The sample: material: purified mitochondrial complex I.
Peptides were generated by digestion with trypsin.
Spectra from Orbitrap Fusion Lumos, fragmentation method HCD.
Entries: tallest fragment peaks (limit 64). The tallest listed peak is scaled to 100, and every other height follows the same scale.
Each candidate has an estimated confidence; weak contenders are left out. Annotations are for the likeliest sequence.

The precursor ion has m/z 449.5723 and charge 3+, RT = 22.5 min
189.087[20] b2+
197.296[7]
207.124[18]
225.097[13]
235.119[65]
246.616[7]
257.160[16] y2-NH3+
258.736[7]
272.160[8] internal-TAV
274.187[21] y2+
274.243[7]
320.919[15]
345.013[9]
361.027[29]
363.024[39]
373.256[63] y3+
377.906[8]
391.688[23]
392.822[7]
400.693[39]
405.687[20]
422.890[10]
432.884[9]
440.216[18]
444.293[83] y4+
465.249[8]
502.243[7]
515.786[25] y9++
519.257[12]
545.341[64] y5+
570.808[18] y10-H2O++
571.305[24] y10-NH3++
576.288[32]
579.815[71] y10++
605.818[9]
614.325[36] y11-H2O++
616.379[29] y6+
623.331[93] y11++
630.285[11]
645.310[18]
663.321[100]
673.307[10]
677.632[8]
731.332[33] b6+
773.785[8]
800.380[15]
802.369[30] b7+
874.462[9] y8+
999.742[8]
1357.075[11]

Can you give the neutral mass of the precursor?
The m/z less the proton mass (1.00728), all multiplied by 3, is 1345.695 Da.

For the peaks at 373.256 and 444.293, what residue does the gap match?
Peak-to-peak difference 71.037; matches alanine (A), residue mass 71.037.

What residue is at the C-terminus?
Arginine, written R.

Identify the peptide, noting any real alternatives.
TSQREEATAVVR
Probability correct: 0.99
Competing matches: none in contention

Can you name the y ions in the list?
y2, y3, y4, y5, y6, y8, y9, y10 and y11.

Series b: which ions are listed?
b2, b6 and b7.

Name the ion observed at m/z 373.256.
At m/z 373.256 the ion is y3+, which denotes the last 3 residues (VVR), charge 1+.

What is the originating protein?
UBX domain-containing protein 2 (CTHT_0013080, G0S1C2, Chaetomium thermophilum), residues 468 to 479.